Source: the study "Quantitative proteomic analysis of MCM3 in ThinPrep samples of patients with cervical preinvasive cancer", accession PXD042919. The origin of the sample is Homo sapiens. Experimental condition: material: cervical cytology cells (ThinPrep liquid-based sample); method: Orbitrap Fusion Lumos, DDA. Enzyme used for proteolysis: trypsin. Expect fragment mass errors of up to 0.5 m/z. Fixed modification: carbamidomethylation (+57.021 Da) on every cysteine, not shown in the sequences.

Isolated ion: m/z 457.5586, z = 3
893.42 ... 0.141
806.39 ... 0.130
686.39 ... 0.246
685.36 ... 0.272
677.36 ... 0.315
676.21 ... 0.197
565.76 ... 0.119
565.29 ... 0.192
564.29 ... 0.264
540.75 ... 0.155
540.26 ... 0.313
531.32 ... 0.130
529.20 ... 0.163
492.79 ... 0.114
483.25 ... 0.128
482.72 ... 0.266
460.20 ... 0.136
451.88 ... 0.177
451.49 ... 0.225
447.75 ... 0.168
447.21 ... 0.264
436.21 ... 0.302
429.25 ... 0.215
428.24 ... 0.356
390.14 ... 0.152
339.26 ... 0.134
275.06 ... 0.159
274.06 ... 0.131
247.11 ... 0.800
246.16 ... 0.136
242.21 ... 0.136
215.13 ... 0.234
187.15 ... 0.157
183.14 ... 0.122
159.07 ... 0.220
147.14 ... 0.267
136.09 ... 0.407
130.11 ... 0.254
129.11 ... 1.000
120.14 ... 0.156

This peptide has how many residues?
A total of 12 residues.

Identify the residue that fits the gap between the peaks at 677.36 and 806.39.
Observed difference: 129.03. Matching residue: glutamate (E). Residue mass: 129.04.

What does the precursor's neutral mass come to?
Computed: 1369.654 Da. Method: (m/z − 1.00728) × 3.

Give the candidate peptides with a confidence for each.
1. QYDASELKASMK 99%

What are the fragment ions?
129.11 y1-H2O, 136.09 imm Y, 147.14 y1, 183.14 y3++, 274.06 b2-H2O, 275.06 b2-NH3, 339.26 y6++, 390.14 b3-NH3, 436.21 y4, 447.21 y8++, 451.88 p-H2O+++, 460.20 b4-H2O, 482.72 y9++, 531.32 y10-H2O++, 540.26 y10++, 564.29 y5, 676.21 b6-H2O, 677.36 y6, 806.39 y7, 893.42 y8

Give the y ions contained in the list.
y1, y3, y4, y5, y6, y7, y8, y9 and y10.

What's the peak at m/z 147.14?
The ion y1 accounts for m/z 147.14: the last residue (K), charge 1+.